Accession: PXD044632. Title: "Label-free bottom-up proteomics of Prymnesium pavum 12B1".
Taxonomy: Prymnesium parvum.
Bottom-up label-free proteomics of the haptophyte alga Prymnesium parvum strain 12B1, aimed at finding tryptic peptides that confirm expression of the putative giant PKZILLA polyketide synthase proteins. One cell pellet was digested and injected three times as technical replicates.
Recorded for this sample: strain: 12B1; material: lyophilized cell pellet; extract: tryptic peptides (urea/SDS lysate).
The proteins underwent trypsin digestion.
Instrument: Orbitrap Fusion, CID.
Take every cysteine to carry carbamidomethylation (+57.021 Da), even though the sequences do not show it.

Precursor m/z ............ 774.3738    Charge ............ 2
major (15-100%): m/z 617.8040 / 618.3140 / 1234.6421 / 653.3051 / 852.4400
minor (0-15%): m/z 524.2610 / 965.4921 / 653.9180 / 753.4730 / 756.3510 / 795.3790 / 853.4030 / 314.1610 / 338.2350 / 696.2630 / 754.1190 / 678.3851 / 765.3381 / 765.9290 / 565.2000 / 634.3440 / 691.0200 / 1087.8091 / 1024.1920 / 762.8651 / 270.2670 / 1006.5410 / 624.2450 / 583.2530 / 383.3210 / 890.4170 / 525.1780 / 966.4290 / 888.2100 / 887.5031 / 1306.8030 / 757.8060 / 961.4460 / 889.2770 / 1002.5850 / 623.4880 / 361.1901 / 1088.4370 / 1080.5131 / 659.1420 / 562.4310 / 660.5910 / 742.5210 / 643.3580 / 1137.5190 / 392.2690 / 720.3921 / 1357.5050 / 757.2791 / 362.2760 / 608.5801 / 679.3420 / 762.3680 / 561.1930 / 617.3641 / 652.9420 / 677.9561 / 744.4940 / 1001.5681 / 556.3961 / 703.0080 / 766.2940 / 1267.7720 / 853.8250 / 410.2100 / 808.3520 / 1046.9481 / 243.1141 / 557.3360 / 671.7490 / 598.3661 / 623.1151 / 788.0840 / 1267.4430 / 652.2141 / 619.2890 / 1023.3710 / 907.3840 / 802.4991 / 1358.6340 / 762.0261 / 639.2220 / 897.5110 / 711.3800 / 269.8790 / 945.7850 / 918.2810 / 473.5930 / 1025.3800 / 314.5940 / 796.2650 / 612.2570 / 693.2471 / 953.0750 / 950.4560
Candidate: ELAPGDIGGDVW[Oxidation]FR, 0.70
Fragment annotation: 617.8040 y(11)++, 618.3140 y(11)++ isotope, 653.3051 y(12)++, 524.2610 y(3)+, 965.4921 y(8)+, 795.3790 y(6)+, 314.1610 b(3)+, 583.2530 b(6)+, 1080.5131 y(9)+, 1137.5190 y(10)+, 907.3840 b(10)-H2O+